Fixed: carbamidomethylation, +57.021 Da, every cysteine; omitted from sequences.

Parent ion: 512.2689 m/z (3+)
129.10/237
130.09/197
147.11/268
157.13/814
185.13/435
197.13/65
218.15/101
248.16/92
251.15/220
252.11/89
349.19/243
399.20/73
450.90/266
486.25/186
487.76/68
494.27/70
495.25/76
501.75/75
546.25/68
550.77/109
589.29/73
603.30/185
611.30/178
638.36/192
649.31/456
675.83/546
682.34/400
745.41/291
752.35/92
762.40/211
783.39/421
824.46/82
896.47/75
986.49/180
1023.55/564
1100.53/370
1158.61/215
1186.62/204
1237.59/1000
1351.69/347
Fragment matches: {"147.11": "y1", "218.15": "y2", "349.19": "y3", "486.25": "y4", "649.31": "y5", "762.40": "y6", "986.49": "y8", "1100.53": "y9", "550.77": "y9²⁺", "1237.59": "y10", "675.83": "y11²⁺", "450.90": "y11³⁺", "185.13": "b2", "1186.62": "b10", "129.10": "y1-H2O", "130.09": "y1-NH3", "157.13": "a2", "1158.61": "a10", "251.15": "LH internal", "252.11": "HN internal"}
Candidate sequences: {"ALLHNSHLYHMAK": "almost certain, 99%"}
Modifications: none
Monoisotopic mass: 1533.7875 Da
Precursor mass error: -1.7 ppm
Matched intensity: 65%
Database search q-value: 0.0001
Protein: Dihydrolipoyl dehydrogenase (LOC113502406, A0A7E5WGD2)
Protein positions: 79-91
Measured neutral mass: 1533.785 Da
Residues whose order the peaks leave open: A1-L2, S6-H7

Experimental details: The study covers Spodoptera frugiperda and Trichoplusia ni. Recorded for this sample: strain: High Five; material: cells; extract: tryptic peptides, high pH reversed-phase prefractionated; method: MaxQuant Andromeda peak list, HCD FTMS. Digestion of the proteins employed trypsin. Fragments with a clear isotope pattern were recalculated as singly charged ions.